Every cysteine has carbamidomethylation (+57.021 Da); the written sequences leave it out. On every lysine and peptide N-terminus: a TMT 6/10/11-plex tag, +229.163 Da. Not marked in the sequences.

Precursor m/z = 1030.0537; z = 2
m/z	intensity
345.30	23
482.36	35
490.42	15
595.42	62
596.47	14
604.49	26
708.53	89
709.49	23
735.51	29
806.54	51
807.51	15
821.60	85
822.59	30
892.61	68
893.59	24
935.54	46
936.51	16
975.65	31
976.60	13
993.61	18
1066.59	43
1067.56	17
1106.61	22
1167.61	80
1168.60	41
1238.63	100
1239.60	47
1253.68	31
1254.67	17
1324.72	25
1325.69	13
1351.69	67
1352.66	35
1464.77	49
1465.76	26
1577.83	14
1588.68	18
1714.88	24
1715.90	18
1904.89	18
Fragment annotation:
- y3, 490.42
- y4, 604.49
- y5, 735.51
- y6, 806.54
- y7, 935.54
- y8, 1066.59
- y9, 1167.61
- y10, 1238.63
- y11, 1351.69
- y12, 1464.77
- y13, 1577.83
- y14, 1714.88
- b1, 345.30
- b2, 482.36
- b3, 595.42
- b4, 708.53
- b5, 821.60
- b6, 892.61
- b7, 993.61
- b9, 1253.68
- b10, 1324.72
- b7-H2O, 975.65
- b8-H2O, 1106.61
- b3 isotope, 596.47
- b4 isotope, 709.49
- y6 isotope, 807.51
- b5 isotope, 822.59
- b6 isotope, 893.59
- y7 isotope, 936.51
- b7-H2O isotope, 976.60
- y8 isotope, 1067.56
- y9 isotope, 1168.60
- y10 isotope, 1239.60
- b9 isotope, 1254.67
- b10 isotope, 1325.69
- y11 isotope, 1352.66
- y12 isotope, 1465.76
- y14 isotope, 1715.90
Rank 1: DHLLLATMEAMNGGK
Match confidence: high, 99%
Modifications: only the fixed ones
Matched intensity: 97%
Protein: Aldehyde dehydrogenase 1A1 (ALDH1A1, P48644)
Location: 99-113
Measured neutral mass: 2058.093 Da

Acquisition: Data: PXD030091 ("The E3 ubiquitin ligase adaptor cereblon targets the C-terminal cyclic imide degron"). The study's record names Homo sapiens and Bos taurus. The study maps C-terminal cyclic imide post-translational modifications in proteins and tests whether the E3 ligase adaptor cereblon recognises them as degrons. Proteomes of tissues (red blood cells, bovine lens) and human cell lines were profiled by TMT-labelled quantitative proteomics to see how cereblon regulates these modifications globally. The sample: material: eye lens; extract: tryptic peptides, high-pH reversed-phase fraction; fraction: 4. The sample was digested using trypsin. These are CID spectra acquired on Orbitrap Fusion Lumos. Fragments were measured at unit resolution, so match them within 0.5 m/z.